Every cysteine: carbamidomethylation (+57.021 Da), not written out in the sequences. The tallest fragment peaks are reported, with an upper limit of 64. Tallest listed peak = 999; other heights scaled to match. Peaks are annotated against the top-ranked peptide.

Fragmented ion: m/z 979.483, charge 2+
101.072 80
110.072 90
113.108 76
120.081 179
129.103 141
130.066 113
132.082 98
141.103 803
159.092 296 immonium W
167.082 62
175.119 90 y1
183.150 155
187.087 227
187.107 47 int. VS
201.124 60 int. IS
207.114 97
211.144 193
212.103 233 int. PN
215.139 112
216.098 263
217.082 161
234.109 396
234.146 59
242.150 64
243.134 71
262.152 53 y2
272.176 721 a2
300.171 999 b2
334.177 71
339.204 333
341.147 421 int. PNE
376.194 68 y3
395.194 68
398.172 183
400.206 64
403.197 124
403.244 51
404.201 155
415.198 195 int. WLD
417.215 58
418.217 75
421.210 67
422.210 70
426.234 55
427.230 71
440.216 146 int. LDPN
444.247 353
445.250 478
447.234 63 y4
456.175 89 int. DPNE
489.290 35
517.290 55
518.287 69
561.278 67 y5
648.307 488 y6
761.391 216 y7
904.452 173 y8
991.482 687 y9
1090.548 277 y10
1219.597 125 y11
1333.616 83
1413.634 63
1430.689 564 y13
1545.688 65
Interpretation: IWLDPNEVSE(me)ISNANSR
Confidence: very likely
Mods: methylation on E10
Chemical formula: C84H132N24O30
Calculated monoisotopic mass: 1956.9541 Da
Source protein: Ribosomal protein L19 (NCU05804, Q7S5N9)
Location: 22-38
Protein's organism: Neurospora crassa
Measured neutral mass: 1956.951 Da
Stretches of unproven order: I1-W2, L3-D4, P5-N6

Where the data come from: The biological material was derived from Neurospora crassa. Digestion protease: trypsin. Acquisition was done on Q Exactive.